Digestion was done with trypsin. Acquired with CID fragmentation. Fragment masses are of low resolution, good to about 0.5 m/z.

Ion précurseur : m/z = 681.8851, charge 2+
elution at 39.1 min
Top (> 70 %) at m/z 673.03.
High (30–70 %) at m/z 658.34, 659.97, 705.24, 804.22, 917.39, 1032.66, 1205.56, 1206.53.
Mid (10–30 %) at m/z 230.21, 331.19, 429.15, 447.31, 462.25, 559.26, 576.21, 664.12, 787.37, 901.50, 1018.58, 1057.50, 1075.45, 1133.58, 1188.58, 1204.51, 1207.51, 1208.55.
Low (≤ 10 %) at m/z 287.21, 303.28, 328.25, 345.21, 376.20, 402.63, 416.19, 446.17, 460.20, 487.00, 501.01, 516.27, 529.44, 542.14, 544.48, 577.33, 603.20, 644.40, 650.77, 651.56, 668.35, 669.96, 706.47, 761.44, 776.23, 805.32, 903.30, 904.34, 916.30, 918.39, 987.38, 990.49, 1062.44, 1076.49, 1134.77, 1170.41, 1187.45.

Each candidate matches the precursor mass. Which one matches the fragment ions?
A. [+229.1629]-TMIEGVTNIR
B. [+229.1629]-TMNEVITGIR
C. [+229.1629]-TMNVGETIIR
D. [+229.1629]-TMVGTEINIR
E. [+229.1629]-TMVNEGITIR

Chosen: B ([+229.1629]-TMNEVITGIR).

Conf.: secure
Interpreted peaks:
a1 303.28
b1 331.19
y3 345.21
y4-NH3 429.15
y4 446.17
b2 462.25
y5 559.26
b3 576.21
b3 M+1 577.33
y6 658.34
prec-H2O++ 673.03
b4 705.24
y7 787.37
b5 804.22
b5 M+1 805.32
y8 901.50
b6 917.39
b6 M+1 918.39
a7 990.49
b7 1018.58
y9 1032.66
b8-H2O 1057.50
b8 1075.45
b8 M+1 1076.49
b9 1188.58